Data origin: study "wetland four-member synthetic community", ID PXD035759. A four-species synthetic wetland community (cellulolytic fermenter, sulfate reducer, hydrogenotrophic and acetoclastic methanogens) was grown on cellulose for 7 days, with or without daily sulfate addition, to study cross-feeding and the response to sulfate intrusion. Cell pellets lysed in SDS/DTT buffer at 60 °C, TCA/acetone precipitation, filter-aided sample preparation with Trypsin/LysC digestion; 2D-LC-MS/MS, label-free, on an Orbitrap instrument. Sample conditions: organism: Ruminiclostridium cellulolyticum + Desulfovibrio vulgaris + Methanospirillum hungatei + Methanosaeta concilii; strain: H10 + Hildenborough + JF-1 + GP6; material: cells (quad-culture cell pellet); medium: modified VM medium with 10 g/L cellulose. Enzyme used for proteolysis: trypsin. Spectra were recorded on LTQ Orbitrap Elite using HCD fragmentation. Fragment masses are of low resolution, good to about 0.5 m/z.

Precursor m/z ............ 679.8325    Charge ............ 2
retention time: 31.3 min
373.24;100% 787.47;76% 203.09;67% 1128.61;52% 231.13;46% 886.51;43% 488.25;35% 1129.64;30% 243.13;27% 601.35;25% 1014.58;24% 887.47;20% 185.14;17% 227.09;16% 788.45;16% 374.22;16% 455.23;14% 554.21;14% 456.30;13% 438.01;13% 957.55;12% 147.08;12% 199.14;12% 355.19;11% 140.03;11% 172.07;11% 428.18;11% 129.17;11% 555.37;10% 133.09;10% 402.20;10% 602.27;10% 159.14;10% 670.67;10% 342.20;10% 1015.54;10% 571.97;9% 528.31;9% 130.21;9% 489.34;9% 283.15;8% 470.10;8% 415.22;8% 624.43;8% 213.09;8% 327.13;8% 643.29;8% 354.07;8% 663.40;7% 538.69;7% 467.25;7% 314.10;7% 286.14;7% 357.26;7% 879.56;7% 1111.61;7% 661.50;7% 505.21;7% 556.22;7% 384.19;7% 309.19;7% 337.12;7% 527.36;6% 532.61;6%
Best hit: TENGAVWLDPEK
Posterior probability: 99%
PTMs: none; Formula: C60H91N15O21; Calculated mass: 1357.6514 Da; Precursor error: -0.7 ppm; Explained intensity: 67%; Cleavages seen: 9 of 11; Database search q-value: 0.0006; From protein: Tyrosine--tRNA ligase (tyrS, B8I3Z3); Position in protein: 232-243
Assigned peaks:
373.24;100% [y3] 787.47;76% [y6] 203.09;67% [a2] 1128.61;52% [y10] 231.13;46% [b2] 886.51;43% [y7] 488.25;35% [y4] 1129.64;30% [y10 isotope] 243.13;27% [n/a] 601.35;25% [y5] 1014.58;24% [y9] 887.47;20% [y7 isotope] 185.14;17% [n/a] 227.09;16% [n/a] 788.45;16% [y6 isotope] 374.22;16% [n/a] 455.23;14% [b5-H2O] 554.21;14% [b6-H2O] 456.30;13% [n/a] 438.01;13% [n/a] 957.55;12% [y8] 147.08;12% [y1] 199.14;12% [n/a] 355.19;11% [y3-H2O] 140.03;11% [n/a] 172.07;11% [n/a] 428.18;11% [n/a] 129.17;11% [y1-H2O] 555.37;10% [n/a] 133.09;10% [n/a] 402.20;10% [b4] 602.27;10% [y5 isotope] 159.14;10% [imm. W] 670.67;10% [precursor-H2O²⁺] 342.20;10% [n/a] 1015.54;10% [y9 isotope] 571.97;9% [n/a] 528.31;9% [n/a] 130.21;9% [n/a] 489.34;9% [y4 isotope] 283.15;8% [n/a] 470.10;8% [n/a] 415.22;8% [n/a] 624.43;8% [n/a] 213.09;8% [b2-H2O] 327.13;8% [b3-H2O] 643.29;8% [n/a] 354.07;8% [n/a] 663.40;7% [n/a] 538.69;7% [n/a] 467.25;7% [n/a] 314.10;7% [n/a] 286.14;7% [n/a] 357.26;7% [n/a] 879.56;7% [n/a] 1111.61;7% [y10-NH3] 661.50;7% [n/a] 505.21;7% [n/a] 556.22;7% [n/a] 384.19;7% [b4-H2O] 309.19;7% [n/a] 337.12;7% [n/a] 527.36;6% [n/a] 532.61;6% [n/a]